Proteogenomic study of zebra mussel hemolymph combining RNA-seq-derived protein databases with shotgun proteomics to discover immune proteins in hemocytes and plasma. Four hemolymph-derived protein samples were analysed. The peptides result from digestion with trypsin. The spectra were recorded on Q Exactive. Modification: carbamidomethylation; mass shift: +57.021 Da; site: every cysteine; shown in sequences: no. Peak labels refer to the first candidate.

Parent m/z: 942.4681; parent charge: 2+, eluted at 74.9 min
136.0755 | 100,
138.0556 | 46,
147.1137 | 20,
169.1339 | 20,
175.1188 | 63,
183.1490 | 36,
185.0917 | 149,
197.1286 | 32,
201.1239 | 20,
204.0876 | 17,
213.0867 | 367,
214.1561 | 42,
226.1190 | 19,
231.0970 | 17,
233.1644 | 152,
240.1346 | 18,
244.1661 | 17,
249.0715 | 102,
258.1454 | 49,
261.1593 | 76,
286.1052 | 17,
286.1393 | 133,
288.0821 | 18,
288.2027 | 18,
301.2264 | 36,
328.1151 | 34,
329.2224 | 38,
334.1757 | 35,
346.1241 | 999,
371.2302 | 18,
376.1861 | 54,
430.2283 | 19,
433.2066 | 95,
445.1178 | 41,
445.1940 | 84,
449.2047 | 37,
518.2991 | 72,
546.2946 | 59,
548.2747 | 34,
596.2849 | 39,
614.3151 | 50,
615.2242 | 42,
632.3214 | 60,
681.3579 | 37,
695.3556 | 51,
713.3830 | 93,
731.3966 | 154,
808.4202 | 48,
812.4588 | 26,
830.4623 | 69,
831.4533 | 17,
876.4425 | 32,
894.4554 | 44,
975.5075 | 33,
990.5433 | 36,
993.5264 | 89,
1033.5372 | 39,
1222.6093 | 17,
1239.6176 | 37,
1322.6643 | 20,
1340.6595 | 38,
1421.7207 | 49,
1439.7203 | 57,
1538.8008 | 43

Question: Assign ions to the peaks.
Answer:
249.0715  y2 +DD
346.1241  y3 +P
445.1940  y4 +V
261.1593  b2 +FL
376.1861  b3 +D
433.2066  b4 +G
546.2946  b5 +I
808.4202  b7 +YV
1239.6176  b11
1340.6595  b12 +T
1439.7203  b13 +V
1538.8008  b14 +V
328.1151  y3-H2O
1222.6093  b11-NH3
1322.6643  b12-H2O
1421.7207  b13-H2O
233.1644  a2
518.2991  a5
169.1339  int. VP-CO
185.0917  int. PD-CO
197.1286  int. VP
201.1239  int. TV
213.0867  int. PD
286.1393  int. LDG
334.1757  int. GIY
430.2283  int. VSDK
449.2047  int. DGIY
136.0755  imm Y

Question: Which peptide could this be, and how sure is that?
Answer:
#1 FLDGIYVSDKTTVVPDD (0.99)